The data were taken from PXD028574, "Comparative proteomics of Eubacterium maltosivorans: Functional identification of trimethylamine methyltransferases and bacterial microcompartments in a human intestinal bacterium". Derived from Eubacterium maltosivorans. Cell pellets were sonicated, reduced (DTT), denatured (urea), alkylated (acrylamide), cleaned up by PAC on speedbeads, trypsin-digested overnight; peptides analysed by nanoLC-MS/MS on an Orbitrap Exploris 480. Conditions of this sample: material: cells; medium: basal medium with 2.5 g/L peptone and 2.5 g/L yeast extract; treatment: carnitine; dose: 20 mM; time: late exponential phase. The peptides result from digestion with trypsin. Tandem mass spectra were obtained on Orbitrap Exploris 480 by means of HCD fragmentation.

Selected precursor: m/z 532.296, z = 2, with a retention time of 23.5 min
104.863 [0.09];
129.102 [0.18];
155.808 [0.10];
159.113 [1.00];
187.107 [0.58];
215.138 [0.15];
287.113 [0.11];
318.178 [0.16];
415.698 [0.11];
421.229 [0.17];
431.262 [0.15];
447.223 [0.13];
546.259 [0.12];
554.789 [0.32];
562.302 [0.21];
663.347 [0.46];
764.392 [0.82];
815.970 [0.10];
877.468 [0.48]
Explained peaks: 318.178 is y3, 431.262 is y4, 562.302 is y5, 663.347 is y6, 764.392 is y7, 877.468 is y8, 187.107 is b2, 129.102 is y1-H2O, 159.113 is a2, 215.138 is internal IT, 447.223 is internal ITTM
Matches:
1) SVITTMINGK - very strong, 99%
Formula: C45H82N12O15S; Cleavages seen: 6 of 9; Protein match: Putative aminohydrolase SsnA (CPZ25_004575, A0A2A5TAC3); Position in protein: 401-410; Protein's organism: Eubacterium maltosivorans